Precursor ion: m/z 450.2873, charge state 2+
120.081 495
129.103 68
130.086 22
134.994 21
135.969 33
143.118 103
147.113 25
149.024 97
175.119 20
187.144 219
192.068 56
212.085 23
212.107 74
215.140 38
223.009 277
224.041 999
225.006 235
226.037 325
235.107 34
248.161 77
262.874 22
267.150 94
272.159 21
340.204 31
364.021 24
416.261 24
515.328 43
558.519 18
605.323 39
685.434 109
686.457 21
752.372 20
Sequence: unidentified
Precursor neutral mass: 898.560 Da

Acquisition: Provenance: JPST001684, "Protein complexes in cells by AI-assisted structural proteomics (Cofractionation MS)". The analysed material came from Bacillus subtilis subsp. subtilis str. 168. Sample details: strain: 168. Cleaved with trypsin. Mass spectrometer used: Q Exactive.